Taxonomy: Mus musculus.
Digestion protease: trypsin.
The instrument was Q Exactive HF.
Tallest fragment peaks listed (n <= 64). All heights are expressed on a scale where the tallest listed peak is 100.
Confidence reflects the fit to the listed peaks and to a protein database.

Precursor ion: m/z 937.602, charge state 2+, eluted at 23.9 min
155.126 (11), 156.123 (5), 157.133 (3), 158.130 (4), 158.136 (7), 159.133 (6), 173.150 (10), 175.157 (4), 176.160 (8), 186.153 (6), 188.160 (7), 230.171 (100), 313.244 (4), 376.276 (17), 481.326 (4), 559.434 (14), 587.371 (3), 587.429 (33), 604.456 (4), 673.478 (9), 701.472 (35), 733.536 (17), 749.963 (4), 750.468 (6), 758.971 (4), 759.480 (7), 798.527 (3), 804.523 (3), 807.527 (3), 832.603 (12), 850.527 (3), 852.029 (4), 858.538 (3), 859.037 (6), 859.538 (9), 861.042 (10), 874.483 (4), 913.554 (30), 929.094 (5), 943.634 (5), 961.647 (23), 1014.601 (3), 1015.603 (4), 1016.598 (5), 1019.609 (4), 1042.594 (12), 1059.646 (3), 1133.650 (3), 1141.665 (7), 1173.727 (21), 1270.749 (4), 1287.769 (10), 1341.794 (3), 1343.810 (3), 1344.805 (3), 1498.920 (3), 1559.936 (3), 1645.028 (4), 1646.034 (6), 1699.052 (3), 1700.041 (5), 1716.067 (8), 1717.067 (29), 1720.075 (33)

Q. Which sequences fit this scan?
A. [+229.1629]-K[+229.1629]NPDEVK[+229.1629]K[+229.1629]
How sure: almost certain, 99%

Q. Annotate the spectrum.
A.
intact tag 230.17
b2+ 701.47
b1+ 587.43
b4+ 913.55
y4+ 961.65
y6+ 1173.73
y1+ 376.28
y2+ 733.54
a1+ 559.43
b5+ 1042.59
y3+ 832.60
y7+ 1287.77
a2+ 673.48
b6+ 1141.67
b7++ isotope 750.47
a5+ 2nd isotope 1016.60
prec-NH3++ 929.09
y4-H2O+ 943.63
b7++ 749.96
a5+ isotope 1015.60
y4++ 481.33
y7-NH3+ 1270.75
b7+ 1498.92
a5+ 1014.60
b3+ 798.53
y6++ 587.37
y5-NH3+ 1059.65

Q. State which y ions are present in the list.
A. y1, y2, y3, y4, y6 and y7.

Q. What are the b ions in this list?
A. b1, b2, b3, b4, b5, b6 and b7.

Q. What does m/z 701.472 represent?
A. m/z 701.472 represents b2+, namely the first 2 residues (KN), charge 1+.